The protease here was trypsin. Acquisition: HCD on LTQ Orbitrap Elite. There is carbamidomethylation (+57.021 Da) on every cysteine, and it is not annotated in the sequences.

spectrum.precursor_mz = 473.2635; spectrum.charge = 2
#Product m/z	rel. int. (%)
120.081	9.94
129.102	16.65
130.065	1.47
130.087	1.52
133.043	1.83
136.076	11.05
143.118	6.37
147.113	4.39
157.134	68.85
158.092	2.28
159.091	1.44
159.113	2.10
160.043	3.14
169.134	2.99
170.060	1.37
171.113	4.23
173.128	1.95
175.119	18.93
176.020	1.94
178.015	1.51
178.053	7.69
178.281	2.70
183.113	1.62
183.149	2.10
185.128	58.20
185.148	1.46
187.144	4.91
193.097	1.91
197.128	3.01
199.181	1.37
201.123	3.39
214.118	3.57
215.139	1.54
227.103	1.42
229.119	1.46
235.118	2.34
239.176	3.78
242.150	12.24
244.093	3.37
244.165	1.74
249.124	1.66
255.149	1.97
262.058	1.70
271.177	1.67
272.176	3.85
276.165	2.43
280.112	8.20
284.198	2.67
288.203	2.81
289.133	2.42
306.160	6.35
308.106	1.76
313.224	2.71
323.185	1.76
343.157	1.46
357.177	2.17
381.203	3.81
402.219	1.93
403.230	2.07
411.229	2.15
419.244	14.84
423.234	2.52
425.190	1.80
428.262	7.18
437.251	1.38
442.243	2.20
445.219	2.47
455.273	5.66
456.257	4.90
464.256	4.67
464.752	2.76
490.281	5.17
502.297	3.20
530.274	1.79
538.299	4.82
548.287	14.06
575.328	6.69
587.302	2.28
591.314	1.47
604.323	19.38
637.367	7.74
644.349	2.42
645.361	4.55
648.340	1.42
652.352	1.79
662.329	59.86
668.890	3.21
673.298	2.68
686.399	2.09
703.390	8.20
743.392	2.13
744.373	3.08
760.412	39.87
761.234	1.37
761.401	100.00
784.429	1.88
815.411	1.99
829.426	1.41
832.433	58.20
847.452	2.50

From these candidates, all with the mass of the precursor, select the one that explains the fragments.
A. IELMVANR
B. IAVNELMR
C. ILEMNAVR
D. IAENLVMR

Option B: IAVNELMR.

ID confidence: 99%
Explained peaks: y1 175.119, y2 306.160, y3 419.244, y4 548.287, y5 662.329, y6 761.401, y6++ 381.203, y7 832.433, b2 185.128, b3 284.198, y1-NH3 158.092, y2-NH3 289.133, y3-NH3 402.219, y4-H2O 530.274, y6-H2O 743.392, y6-NH3 744.373, y7-NH3 815.411, a2 157.134, parent-H2O++ 464.256, parent-NH3++ 464.752, int AV-CO 143.118, int AV 171.113, int VN 214.118, int NE 244.093, int NEL 357.177
Looks chimeric with: ALGVNAMLR (2+), giving b3 242.150, y2 288.203, y4 490.281, y5 604.323, y6 703.390, y7 760.412